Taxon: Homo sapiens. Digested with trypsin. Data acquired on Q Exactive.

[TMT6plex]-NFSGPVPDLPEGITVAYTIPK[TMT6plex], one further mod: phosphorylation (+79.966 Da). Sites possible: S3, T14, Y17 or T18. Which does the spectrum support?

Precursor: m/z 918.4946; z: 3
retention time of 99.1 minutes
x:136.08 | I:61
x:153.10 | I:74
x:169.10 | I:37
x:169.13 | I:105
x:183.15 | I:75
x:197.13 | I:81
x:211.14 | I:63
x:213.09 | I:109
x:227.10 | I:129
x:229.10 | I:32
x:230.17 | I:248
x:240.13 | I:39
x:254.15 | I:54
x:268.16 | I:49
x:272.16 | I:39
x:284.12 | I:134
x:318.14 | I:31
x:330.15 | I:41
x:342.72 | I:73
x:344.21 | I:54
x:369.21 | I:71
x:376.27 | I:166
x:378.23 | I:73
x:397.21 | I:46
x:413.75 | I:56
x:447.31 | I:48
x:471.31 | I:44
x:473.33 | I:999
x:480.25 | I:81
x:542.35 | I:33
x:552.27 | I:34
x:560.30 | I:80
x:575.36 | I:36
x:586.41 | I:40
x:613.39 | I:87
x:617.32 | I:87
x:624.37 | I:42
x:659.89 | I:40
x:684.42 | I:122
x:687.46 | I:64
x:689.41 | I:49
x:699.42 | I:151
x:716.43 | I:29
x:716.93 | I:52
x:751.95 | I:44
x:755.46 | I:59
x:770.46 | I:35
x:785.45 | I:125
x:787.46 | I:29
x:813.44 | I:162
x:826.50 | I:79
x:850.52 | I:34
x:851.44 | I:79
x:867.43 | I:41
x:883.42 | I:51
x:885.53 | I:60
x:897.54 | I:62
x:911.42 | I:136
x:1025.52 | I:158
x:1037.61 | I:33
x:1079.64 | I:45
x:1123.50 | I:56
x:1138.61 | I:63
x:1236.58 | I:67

Modification at S3 explains b6 at 911.42, b8 at 1123.50 and b9 at 1236.58; modification at T14 does not. Modification at S3 explains b6 at 911.42, b8 at 1123.50 and b9 at 1236.58; modification at Y17 does not. Agreement with y4 at 687.46, b6 at 911.42 and b9 at 1236.58 is found for S3 but not for T18. [TMT6plex]-NFS[Phospho]GPVPDLPEGITVAYTIPK[TMT6plex], with S3 as the site.

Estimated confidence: confident
Peak assignments:
136.08	imm Y
169.13	int. PV-CO
183.15	int. LP-CO
197.13	int. PV
211.14	int. LP
213.09	int. PD
227.10	int. PE
230.17	cleaved tag
254.15	int. GPV
272.16	int. GIT
284.12	int. PEG
344.21	b1
376.27	y1
397.21	int. LPEG
473.33	y2
552.27	int. PDLPE
560.30	b3-H3PO4
586.41	y3
617.32	b4-H3PO4
687.46	y4
813.44	b6-H3PO4
850.52	y5
883.42	a6
911.42	b6
1025.52	b8-H3PO4
1123.50	b8
1138.61	b9-H3PO4
1236.58	b9